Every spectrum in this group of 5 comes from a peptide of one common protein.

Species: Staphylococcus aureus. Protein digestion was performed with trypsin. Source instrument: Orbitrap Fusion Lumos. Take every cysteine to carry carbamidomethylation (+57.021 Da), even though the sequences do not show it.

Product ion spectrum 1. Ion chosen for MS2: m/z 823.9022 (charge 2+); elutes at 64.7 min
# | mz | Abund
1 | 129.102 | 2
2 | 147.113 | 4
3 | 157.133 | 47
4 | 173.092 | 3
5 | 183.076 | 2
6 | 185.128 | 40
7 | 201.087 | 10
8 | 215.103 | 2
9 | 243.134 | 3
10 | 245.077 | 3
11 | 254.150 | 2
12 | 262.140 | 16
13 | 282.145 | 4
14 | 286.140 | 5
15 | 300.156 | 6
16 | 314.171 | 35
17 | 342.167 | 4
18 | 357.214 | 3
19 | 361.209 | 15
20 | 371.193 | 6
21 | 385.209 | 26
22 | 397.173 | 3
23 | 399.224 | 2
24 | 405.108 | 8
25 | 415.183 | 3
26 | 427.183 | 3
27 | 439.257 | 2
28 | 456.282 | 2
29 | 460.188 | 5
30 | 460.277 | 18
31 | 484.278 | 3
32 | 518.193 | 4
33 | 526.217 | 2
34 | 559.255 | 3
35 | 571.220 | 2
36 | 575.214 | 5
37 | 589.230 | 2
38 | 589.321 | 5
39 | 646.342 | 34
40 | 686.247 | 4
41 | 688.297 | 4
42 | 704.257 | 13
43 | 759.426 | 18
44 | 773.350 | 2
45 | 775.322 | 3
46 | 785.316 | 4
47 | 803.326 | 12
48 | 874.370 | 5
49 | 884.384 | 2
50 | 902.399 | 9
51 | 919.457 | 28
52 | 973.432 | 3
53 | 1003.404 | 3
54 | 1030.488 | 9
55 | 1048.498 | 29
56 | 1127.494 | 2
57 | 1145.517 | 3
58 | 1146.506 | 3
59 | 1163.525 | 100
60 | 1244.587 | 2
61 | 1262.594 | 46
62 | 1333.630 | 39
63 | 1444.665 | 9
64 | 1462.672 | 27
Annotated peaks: y(1) = 147.113, y(2) = 262.140, y(3) = 361.209, y(4) = 460.277, y(5) = 589.321, y(6) = 646.342, y(7) = 759.426, y(8) = 919.457, y(9) = 1048.498, y(10) = 1163.525, y(11) = 1262.594, y(12) = 1333.630, y(13) = 1462.672, b(2) = 185.128, b(3) = 314.171, b(4) = 385.209, b(5) = 484.278, y(1)-H2O = 129.102, y(9)-H2O = 1030.488, y(10)-H2O = 1145.517, y(10)-NH3 = 1146.506, y(11)-H2O = 1244.587, y(13)-H2O = 1444.665, a(2) = 157.133, a(4) = 357.214, a(5) = 456.282, int(EA-CO) = 173.092, int(EA-H2O) = 183.076, int(EA) = 201.087, int(VD) = 215.103, int(IE) = 243.134, int(DE) = 245.077, int(EAV-H2O) = 282.145, int(AVD) = 286.140, int(EAV) = 300.156, int(LGEV) = 399.224, int(DEC) = 405.108, int(EAVD) = 415.183, int(ECLG) = 460.188, int(DECL) = 518.193
First choice: AIEAVDECLGEVVDK
Estimated confidence: very strong
Not ruled out: none

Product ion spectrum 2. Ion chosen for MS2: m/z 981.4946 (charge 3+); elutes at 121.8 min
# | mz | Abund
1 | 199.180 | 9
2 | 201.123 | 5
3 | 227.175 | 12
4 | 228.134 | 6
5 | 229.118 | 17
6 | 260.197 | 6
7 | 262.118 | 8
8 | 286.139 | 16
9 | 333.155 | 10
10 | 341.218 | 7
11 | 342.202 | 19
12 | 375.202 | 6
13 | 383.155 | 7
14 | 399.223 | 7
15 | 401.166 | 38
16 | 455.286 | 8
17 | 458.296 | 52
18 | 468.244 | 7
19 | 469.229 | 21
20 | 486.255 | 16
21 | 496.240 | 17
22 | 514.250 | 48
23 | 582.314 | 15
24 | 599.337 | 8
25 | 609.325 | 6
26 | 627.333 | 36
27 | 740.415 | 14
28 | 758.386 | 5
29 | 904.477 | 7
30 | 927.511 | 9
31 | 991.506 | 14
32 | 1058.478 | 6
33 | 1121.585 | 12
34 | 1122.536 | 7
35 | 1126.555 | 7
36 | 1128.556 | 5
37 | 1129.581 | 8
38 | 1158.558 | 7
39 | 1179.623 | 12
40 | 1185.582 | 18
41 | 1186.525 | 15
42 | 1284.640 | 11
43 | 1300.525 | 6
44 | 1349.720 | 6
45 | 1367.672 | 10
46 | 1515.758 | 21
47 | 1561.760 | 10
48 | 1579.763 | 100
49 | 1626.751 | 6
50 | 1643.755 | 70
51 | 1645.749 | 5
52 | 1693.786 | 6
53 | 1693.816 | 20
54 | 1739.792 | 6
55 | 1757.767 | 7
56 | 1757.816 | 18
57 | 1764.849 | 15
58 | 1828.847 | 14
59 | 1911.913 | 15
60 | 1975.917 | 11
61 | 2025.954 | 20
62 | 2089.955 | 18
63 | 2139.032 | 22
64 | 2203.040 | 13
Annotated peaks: y(2) = 260.197, y(4) = 458.296, y(8) = 904.477, y(9) = 991.506, y(10) = 1128.556, y(11) = 1185.582, y(12) = 1284.640, y(15) = 1643.755, y(16) = 1757.816, y(17) = 1828.847, y(18) = 1975.917, y(19) = 2089.955, y(20) = 2203.040, y(21)²⁺ = 1158.558, b(3) = 286.139, b(4) = 401.166, b(5) = 514.250, b(6) = 627.333, b(7) = 740.415, y(6)-NH3²⁺ = 342.202, y(9)-CH4SO = 927.511, y(11)-CH4SO = 1121.585, y(15)-CH4SO = 1579.763, y(15)-NH3 = 1626.751, y(16)-CH4SO = 1693.816, y(16)-H2O = 1739.792, y(17)-CH4SO = 1764.849, y(18)-CH4SO = 1911.913, y(19)-CH4SO = 2025.954, y(20)-CH4SO = 2139.032, b(4)-H2O = 383.155, b(5)-H2O = 496.240, b(6)-H2O = 609.325, a(5) = 486.255, a(6) = 599.337, int(LI-CO) = 199.180, int(DL-CO) = 201.123, int(LI) = 227.175, int(LN) = 228.134, int(DL) = 229.118, int(NF) = 262.118, int(NFA) = 333.155, int(ILN) = 341.218, int(LNF) = 375.202, int(LDLI) = 455.286
First choice: GDLDLIILNFANPDM[Oxidation]VGHSGM[Oxidation]LEPTIK
Estimated confidence: very strong
Not ruled out: none

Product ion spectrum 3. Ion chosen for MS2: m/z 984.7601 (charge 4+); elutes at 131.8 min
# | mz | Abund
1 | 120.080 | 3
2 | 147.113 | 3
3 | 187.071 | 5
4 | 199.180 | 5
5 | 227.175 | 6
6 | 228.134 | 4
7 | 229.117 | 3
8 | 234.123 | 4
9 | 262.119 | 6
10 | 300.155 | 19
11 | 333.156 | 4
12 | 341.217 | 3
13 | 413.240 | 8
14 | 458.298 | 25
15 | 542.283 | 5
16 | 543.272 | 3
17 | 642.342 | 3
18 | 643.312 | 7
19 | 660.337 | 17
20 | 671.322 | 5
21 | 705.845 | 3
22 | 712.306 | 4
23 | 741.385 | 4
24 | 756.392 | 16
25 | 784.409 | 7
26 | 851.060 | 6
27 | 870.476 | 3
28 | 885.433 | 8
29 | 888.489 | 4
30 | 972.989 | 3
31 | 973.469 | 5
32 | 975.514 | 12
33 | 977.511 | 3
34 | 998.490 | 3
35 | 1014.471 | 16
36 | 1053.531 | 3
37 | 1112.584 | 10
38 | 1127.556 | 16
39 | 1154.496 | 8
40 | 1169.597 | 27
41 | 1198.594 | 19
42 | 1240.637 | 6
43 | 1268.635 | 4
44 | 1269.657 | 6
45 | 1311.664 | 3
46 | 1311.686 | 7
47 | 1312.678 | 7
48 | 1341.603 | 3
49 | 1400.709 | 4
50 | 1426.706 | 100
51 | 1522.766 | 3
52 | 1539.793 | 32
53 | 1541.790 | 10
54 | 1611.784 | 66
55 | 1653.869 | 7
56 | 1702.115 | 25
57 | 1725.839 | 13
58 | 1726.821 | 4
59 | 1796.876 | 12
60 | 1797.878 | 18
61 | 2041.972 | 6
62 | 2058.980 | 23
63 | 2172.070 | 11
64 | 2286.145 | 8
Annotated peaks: y(1) = 147.113, y(4) = 458.298, y(8) = 888.489, y(9) = 975.514, y(10) = 1112.584, y(11) = 1169.597, y(15) = 1611.784, y(16) = 1725.839, y(17) = 1796.876, b(2) = 187.071, b(3) = 300.155, b(4) = 413.240, b(5) = 542.283, b(6) = 671.322, b(7) = 784.409, b(11) = 1198.594, b(12) = 1311.686, b(13) = 1426.706, b(14) = 1539.793, y(8)-H2O = 870.476, b(14)-NH3 = 1522.766, precursor³⁺ = 1312.678, int(LL-CO) = 199.180, int(LL) = 227.175, int(LN) = 228.134, int(DL) = 229.117, int(NF-CO) = 234.123, int(NF) = 262.119, int(NFA) = 333.156, int(ILN) = 341.217, immonium F = 120.080, y(17)+i = 1797.878
First choice: DALLEELNKGDLDLIILNFANPDMVGHSGMLEPTIK
Estimated confidence: very strong
Not ruled out: none

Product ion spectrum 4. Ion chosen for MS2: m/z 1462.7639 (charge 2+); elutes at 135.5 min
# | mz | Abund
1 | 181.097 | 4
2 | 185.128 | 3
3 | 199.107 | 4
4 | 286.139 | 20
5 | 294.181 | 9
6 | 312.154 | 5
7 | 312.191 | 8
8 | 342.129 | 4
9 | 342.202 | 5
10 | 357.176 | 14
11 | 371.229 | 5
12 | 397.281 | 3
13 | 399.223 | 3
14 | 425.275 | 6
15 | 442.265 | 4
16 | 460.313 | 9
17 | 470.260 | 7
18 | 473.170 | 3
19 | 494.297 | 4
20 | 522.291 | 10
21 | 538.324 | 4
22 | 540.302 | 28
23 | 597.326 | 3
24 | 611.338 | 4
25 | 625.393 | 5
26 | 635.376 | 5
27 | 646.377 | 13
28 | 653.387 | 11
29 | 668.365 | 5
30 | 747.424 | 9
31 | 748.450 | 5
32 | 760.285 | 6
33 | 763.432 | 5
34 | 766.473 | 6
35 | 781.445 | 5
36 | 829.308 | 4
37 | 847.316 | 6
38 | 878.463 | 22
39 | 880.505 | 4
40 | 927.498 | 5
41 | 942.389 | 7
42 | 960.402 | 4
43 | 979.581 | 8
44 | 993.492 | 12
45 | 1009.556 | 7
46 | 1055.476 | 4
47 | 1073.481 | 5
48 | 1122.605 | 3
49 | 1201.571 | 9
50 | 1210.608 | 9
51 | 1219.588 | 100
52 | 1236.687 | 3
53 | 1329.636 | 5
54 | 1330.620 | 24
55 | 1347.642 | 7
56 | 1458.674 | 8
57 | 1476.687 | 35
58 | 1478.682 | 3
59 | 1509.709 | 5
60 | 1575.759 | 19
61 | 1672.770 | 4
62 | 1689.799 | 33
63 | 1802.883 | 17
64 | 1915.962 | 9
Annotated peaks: y(4) = 460.313, y(6) = 646.377, y(7) = 747.424, y(8) = 878.463, y(9) = 993.492, y(11) = 1219.588, y(12) = 1347.642, y(13) = 1476.687, y(14) = 1575.759, y(15) = 1689.799, y(16) = 1802.883, y(17) = 1915.962, b(3) = 286.139, b(4) = 399.223, b(5) = 470.260, b(7) = 668.365, b(8) = 781.445, b(10) = 1009.556, y(11)-H2O = 1201.571, y(12)-H2O = 1329.636, y(12)-NH3 = 1330.620, y(13)-H2O = 1458.674, y(15)-NH3 = 1672.770, b(8)-H2O = 763.432, a(4) = 371.229, a(5) = 442.265, int(PT-H2O) = 181.097, int(LA) = 185.128, int(PT) = 199.107, int(PTL-H2O) = 294.181, int(PTL) = 312.191, int(PED) = 342.129, int(LLD) = 342.202, int(VEQ) = 357.176, int(PTLL) = 425.275, int(PEDM) = 473.170, int(PTLLD) = 540.302, int(PTLLDL) = 653.387
First choice: LGDLAPTLLDLLNVEQPEDMTGESLIK
Estimated confidence: very strong
Not ruled out: none

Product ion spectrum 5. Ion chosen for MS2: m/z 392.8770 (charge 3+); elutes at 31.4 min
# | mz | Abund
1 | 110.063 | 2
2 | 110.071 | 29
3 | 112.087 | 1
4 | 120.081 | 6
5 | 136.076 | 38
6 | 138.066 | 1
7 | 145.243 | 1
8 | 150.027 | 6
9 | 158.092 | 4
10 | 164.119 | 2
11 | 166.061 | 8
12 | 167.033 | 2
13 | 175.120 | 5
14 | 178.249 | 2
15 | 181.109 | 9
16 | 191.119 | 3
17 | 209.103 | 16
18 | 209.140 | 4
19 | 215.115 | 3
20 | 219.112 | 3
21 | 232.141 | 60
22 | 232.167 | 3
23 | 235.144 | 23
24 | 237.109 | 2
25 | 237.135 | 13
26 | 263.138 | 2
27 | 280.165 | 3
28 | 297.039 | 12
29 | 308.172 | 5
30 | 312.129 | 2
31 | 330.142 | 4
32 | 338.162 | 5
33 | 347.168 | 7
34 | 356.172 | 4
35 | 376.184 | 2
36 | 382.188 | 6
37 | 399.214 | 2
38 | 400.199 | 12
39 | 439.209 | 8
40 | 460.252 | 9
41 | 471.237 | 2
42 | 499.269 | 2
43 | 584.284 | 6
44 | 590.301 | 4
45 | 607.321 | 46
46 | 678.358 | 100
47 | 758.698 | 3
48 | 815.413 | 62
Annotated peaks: y(1) = 175.120, y(2) = 232.141, y(3) = 347.168, y(4) = 460.252, y(5) = 607.321, y(6) = 678.358, y(7) = 815.413, b(2) = 263.138, b(4) = 499.269, y(1)-NH3 = 158.092, y(2)-NH3 = 215.115, y(3)-NH3 = 330.142, y(5)-NH3 = 590.301, a(2) = 235.144, int(HA-CO) = 181.109, int(AF-CO) = 191.119, int(HA) = 209.103, int(VH-CO) = 209.140, int(AF) = 219.112, int(VH) = 237.135, int(VHA) = 308.172, int(HAF) = 356.172, int(FLD) = 376.184, int(YVH) = 400.199, int(YVHA) = 471.237, immonium H = 110.071, immonium R-NH3 = 112.087, immonium F = 120.081, immonium Y = 136.076
First choice: VYVHAFLDGR
Estimated confidence: very strong
Not ruled out: none

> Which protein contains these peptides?
2,3-bisphosphoglycerate-independent phosphoglycerate mutase (gpmI, P64269).

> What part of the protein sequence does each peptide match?
VYVHAFLDGR (144-153), DALLEELNKGDLDLIILNFANPDMVGHSGMLEPTIK (375-410), GDLDLIILNFANPDMVGHSGMLEPTIK (384-410), AIEAVDECLGEVVDK (411-425), LGDLAPTLLDLLNVEQPEDMTGESLIK (478-504).

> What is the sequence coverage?
88 of its 505 residues (17%).